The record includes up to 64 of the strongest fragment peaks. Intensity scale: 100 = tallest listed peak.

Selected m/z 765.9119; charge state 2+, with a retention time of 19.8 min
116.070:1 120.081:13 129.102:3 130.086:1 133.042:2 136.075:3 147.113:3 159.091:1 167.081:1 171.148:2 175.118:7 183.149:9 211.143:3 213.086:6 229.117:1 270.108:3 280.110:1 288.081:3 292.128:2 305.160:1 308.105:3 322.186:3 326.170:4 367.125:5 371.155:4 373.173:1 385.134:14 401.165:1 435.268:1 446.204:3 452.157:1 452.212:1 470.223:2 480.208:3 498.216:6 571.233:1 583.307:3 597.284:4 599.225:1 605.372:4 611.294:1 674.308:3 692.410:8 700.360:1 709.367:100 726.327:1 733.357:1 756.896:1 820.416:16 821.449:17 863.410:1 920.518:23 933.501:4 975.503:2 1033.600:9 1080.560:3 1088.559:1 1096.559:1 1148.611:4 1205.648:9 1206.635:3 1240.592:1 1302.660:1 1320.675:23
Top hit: LPN(deam)GDIVESGLIFR
Confidence: very high, 99%
Mods: deamidation on N3
Chemical formula: C69H111N17O22
Mass error: +0.2 ppm
Backbone bonds with an ion: 11 of 13
Protein: Glutamate dehydrogenase 2 (glud2, Q54VI3)
Protein's organism: Dictyostelium discoideum
Order not fixed by the main ion series: G4-D5, G10-L11
Assignments:
ion	m/z
y1	175.12
y2	322.19
y3	435.27
y5	605.37
y6	692.41
y7	821.45
y8	920.52
y9	1033.60
y11	1205.65
y12	1320.68
y13^2	709.37
b2	211.14
b3	326.17
b5	498.22
y2-NH3	305.16
y12-H2O	1302.66
y13-H2O^2	700.36
b5-H2O	480.21
a2	183.15
a5	470.22
precursor-H2O^2	756.90
PN(deam) internal	213.09
DI internal	229.12
PN(deam)G internal	270.11
N(deam)GD internal	288.08
VESG internal	373.17
PN(deam)GD internal	385.13
N(deam)GDI internal	401.17
PN(deam)GDIV internal	597.28
imm. F	120.08

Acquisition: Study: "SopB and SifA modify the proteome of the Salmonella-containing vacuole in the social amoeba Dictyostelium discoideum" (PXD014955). Species in the dataset: Dictyostelium discoideum and Salmonella enterica subsp. enterica serovar Typhimurium str. 14028S. The sample: fraction: gel slice 3. The digest was prepared with trypsin. For these measurements the instrument was Q Exactive and fragmentation was done by HCD.